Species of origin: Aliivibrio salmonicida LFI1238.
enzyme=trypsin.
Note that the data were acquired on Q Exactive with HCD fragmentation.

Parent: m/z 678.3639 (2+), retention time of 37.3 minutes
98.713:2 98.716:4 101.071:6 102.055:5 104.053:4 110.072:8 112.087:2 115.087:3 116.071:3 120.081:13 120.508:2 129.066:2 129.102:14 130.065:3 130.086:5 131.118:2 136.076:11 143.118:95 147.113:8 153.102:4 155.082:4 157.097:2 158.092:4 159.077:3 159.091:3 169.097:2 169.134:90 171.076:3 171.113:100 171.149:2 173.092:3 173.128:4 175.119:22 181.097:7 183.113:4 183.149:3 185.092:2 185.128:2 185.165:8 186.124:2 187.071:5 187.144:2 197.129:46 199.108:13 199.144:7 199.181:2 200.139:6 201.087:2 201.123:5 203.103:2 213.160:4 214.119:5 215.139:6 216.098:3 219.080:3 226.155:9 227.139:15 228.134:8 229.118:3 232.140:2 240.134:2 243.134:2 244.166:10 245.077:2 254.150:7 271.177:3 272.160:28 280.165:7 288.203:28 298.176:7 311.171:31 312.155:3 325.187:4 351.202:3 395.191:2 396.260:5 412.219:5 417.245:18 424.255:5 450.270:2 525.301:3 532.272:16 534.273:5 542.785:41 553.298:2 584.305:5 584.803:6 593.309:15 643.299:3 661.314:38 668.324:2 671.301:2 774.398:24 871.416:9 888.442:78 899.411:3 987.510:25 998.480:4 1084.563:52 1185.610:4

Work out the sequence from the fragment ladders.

A precursor at m/z 678.3639 with charge 2+ means a neutral mass of 1354.713 Da.

y series, reading in from the C-terminus, initial value water plus a proton (19.018):
y1 175.119: +156.101 = R
y2 288.203: +113.084 = L/I
y3 417.245: +129.042 = E
y4 532.272: +115.027 = D
y5 661.314: +129.042 = E
y6 774.398: +113.084 = L/I
y7 888.442: +114.044 = N
y8 987.510: +99.068 = V
y9 1084.563: +97.053 = P
y10 1185.610: +101.047 = T
From the end of the y ladder to the whole peptide (MH+): 170.11 = a gap that could be A + V, or G + L/I

b ladder, read from the N-terminal end, beginning with a proton (1.007):
b2 171.113: +170.106 = a gap that could be A + V, or G + L/I
b3 272.160: +101.047 = T

Reading, N- to C-terminus: [170.106 Da]TPVNLEDELR (unresolved stretches are given as masses). Leu and Ile weigh the same, so both are written L.

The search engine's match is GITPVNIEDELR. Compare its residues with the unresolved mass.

170.106 Da is GI, whose residues add up to 170.106.
The peptide's calculated mass is 1354.709 Da.

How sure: 0.99
Marked peaks:
m/z 102.055: Imm-E
m/z 112.087: Imm-R-NH3
m/z 143.118: a2
m/z 153.102: b2-H2O
m/z 158.092: y1-NH3
m/z 169.134: int. PV-CO
m/z 171.113: b2
m/z 175.119: y1
m/z 181.097: int. TP-H2O
m/z 186.124: int. VN-CO
m/z 187.144: int. IT-CO
m/z 197.129: int. PV
m/z 199.108: int. TP
m/z 200.139: int. NI-CO
m/z 214.119: int. VN
m/z 215.139: int. IT
m/z 228.134: int. NI
m/z 243.134: int. IE
m/z 244.166: a3
m/z 245.077: int. ED
m/z 254.150: b3-H2O
m/z 271.177: y2-NH3
m/z 272.160: b3
m/z 280.165: int. TPV-H2O
m/z 288.203: y2
m/z 298.176: int. TPV
m/z 311.171: int. PVN
m/z 351.202: b4-H2O
m/z 412.219: int. TPVN
m/z 417.245: y3
m/z 424.255: int. PVNI
m/z 450.270: b5-H2O
m/z 532.272: y4
m/z 534.273: y9-NH3 2+
m/z 542.785: y9 2+
m/z 553.298: int. PVNIE
m/z 584.305: y10-H2O 2+
m/z 584.803: y10-H2O 2+ isotope
m/z 593.309: y10 2+
m/z 643.299: y5-H2O
m/z 661.314: y5
m/z 668.324: int. PVNIED
m/z 774.398: y6
m/z 871.416: y7-NH3
m/z 888.442: y7
m/z 987.510: y8
m/z 1084.563: y9
m/z 1185.610: y10